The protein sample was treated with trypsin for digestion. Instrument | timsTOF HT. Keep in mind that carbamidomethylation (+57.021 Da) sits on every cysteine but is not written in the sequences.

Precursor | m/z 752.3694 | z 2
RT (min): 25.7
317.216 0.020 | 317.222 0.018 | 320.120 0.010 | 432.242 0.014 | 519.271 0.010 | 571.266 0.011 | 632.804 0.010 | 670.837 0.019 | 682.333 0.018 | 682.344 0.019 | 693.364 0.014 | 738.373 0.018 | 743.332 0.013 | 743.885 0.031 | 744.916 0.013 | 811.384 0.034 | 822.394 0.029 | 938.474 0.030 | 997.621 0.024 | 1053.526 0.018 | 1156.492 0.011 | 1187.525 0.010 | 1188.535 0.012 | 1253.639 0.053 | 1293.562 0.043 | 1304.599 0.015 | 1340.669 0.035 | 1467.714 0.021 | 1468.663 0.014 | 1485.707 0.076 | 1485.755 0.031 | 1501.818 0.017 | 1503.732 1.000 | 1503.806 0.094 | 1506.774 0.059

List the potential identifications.
YSSLNKEYSDLGK 0.99

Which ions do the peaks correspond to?
317.216 (y3+), 432.242 (y4+), 519.271 (y5+), 682.344 (y6+), 811.384 (y7+), 1053.526 (y9+), 1253.639 (y11+), 1340.669 (y12+), 670.837 (y12++), 693.364 (b6+), 822.394 (b7+), 1187.525 (b10+), 320.120 (b3-H2O+), 1503.732 (p+), 1188.535 (b10+ isotope)